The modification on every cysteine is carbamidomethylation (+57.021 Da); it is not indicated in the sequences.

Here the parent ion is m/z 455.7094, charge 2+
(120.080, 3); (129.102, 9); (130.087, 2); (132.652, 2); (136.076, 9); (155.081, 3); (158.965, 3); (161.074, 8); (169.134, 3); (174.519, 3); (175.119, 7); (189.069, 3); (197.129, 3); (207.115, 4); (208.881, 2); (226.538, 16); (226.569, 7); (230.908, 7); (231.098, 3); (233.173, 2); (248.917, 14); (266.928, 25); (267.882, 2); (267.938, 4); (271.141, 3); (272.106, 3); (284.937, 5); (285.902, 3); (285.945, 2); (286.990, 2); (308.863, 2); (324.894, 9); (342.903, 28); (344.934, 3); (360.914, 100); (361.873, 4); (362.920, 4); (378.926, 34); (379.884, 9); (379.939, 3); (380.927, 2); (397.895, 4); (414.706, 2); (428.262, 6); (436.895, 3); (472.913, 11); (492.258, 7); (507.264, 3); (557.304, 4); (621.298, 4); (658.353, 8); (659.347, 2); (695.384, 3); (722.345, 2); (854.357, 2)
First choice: GMTEAVM[+15.9949]R 90%
Calculated mass: 909.4048 Da; Precursor mass error: -0.6 ppm; Bonds covered: 4 of 7; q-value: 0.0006; Observed mass: 909.404 Da; Order not shown by the fragments: G1-M2, A5-M7
Identified fragments: y1 at 175.119, y4 at 492.258, y5 at 621.298, y6 at 722.345, b2 at 189.069, y4-CH4SO at 428.262, y5-CH4SO at 557.304, y6-CH4SO at 658.353, b3-H2O at 272.106, a2 at 161.074

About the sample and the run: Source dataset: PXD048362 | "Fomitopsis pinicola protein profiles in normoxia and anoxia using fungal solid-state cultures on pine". Organism: Fomitopsis pinicola. The peptides result from digestion with trypsin. Instrument = Orbitrap Exploris 480.